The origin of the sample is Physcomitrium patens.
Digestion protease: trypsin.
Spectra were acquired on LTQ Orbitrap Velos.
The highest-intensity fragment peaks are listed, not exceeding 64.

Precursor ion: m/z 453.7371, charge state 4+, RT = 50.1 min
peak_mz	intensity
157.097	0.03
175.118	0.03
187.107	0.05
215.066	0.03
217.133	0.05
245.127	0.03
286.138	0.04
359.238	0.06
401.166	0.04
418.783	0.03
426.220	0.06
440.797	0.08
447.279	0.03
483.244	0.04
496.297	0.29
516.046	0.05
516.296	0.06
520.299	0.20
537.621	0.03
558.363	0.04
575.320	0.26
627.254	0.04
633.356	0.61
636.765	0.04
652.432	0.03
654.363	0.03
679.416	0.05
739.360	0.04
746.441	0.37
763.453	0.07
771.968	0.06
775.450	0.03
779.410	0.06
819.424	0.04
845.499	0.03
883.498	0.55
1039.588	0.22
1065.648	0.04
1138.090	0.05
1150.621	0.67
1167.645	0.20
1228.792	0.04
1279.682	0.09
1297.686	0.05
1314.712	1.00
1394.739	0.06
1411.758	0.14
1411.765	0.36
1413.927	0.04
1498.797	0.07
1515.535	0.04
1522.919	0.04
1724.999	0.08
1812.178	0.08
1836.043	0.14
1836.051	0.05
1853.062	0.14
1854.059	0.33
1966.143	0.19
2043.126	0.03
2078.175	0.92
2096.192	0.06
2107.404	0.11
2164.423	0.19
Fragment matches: y1 175.118; y3 359.238; y4 496.297; y5 633.356; y6 746.441; y7 883.498; y9 1039.588; y9++ 520.299; y10 1167.645; y11 1314.712; y12 1411.765; y13 1498.797; b2 215.066; b4 401.166; y10-NH3 1150.621; y11-NH3 1297.686; y12-NH3 1394.739; a3 286.138; internal GV 157.097; internal VS 187.107; internal PF-CO 217.133; internal PF 245.127
Matches:
1. (+42.01)-GDVSPFQGVHLHHIAR (near certain, 99%)
Modified residues: acetylation on the N-terminus
Chemical formula: C81H122N26O22
Mass error: -1.9 ppm
Explained intensity: 56%
Backbone bonds with an ion: 12 of 15
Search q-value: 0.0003
From protein: VOC domain-containing protein (LOC112287474, A0A2K1JZV6)
Protein positions: 12-27
Species: Physcomitrium patens
Neutral mass: 1810.919 Da
Residues whose order the peaks leave open: G1-D2, G8-V9, I14-A15